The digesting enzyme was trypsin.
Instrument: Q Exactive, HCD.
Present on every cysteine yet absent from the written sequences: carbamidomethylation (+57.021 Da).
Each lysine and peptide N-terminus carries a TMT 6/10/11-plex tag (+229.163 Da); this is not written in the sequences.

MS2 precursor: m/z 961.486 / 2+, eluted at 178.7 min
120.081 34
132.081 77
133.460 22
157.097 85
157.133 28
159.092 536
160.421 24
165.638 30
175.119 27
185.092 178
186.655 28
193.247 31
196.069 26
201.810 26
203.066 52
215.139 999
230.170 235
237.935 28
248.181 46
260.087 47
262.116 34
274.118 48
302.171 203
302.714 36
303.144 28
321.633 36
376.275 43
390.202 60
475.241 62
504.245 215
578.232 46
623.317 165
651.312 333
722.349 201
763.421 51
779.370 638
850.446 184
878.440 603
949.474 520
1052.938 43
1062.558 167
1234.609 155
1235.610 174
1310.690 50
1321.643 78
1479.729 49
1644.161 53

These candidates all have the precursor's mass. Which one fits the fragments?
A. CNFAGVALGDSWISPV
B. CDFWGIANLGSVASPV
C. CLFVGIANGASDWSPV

Answer: A, CNFAGVALGDSWISPV.

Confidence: 0.99
Interpreted peaks: 120.081 [Imm-F], 157.097 [internal GV], 159.092 [Imm-W], 185.092 [internal SP], 203.066 [internal DS], 215.139 [y2], 230.170 [intact tag], 260.087 [internal GDS], 262.116 [internal NF], 274.118 [internal SW], 302.171 [y3], 390.202 [b1], 504.245 [b2], 623.317 [a3], 651.312 [b3], 722.349 [b4], 779.370 [b5], 850.446 [a6], 878.440 [b6], 949.474 [b7], 1062.558 [b8], 1234.609 [b10], 1235.610 [b10 M+1], 1321.643 [b11]